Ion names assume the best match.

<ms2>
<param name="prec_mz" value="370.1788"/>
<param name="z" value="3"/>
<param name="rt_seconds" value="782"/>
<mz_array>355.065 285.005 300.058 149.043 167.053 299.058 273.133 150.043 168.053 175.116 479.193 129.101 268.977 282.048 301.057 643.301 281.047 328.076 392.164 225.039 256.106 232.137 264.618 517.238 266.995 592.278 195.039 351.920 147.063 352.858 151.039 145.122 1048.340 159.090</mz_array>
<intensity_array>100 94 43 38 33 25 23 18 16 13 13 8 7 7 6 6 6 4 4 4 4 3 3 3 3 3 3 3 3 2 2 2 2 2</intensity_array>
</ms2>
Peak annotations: 175.12: y1; 232.14: y2; 392.16: y3; 479.19: y4; 592.28: y5; 517.24: b4
Best candidate: C[+57.0215]DKLLSC[+57.0215]GR
How sure: 0.90
Mods: carbamidomethylation on C1 and carbamidomethylation on C7; Formula: C43H77N15O15S2; Calculated monoisotopic mass: 1107.5165 Da; Explained intensity: 8%; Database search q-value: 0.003; Measured neutral mass: 1107.515 Da; Order taken from the database: C1-L4

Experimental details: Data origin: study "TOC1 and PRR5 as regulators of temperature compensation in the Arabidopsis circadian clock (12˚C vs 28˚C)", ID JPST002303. The sample was sourced from Arabidopsis thaliana. Cleaved with trypsin. Data were collected with HCD fragmentation on Orbitrap Exploris 480.